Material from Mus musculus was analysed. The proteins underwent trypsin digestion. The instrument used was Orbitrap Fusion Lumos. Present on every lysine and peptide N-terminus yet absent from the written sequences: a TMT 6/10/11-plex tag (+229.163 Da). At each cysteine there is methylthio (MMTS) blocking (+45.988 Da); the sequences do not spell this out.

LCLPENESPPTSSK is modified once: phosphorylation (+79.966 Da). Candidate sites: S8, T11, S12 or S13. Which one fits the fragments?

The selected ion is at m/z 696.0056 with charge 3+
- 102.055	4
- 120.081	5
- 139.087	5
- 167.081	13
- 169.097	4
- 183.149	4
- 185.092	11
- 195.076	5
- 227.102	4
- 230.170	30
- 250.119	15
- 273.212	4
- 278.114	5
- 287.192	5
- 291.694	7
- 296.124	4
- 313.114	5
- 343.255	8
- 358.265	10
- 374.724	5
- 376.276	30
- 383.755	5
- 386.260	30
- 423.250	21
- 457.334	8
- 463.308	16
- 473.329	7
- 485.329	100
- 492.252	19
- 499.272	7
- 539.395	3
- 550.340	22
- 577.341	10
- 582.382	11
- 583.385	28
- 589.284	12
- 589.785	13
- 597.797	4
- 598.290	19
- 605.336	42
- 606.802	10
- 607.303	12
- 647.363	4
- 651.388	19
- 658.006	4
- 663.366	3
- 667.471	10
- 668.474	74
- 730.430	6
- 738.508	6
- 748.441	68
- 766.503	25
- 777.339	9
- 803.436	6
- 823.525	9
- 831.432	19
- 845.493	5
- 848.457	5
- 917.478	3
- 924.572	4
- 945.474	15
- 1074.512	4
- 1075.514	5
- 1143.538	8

Checked against y6^2 at 423.250, y4 at 651.388 and y5 at 748.441: S8 fits, no fit for T11. The assignment to S8 agrees with y6^2 at 423.250, y3 at 550.340 and y5 at 748.441, while the assignment to S12 does not. y6^2 at 423.250, y3 at 550.340 and y5 at 748.441 can be explained by S8 but not by S13. The residue carrying it is S8: LCLPENES[Phospho]PPTSSK.

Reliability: confident
Ion assignments:
102.06  E immonium
230.17  intact tag
343.26  b1
358.27  y1-H2O
374.72  y5^2
376.28  y1
423.25  y6^2
463.31  y2
492.25  b2
550.34  y3
577.34  a3
605.34  b3
651.39  y4
730.43  y5-H2O
748.44  y5
803.44  a5
831.43  b5
845.49  y6
917.48  a6
945.47  b6
1074.51  b7
1075.51  b7 13C
1143.54  b8-H3PO4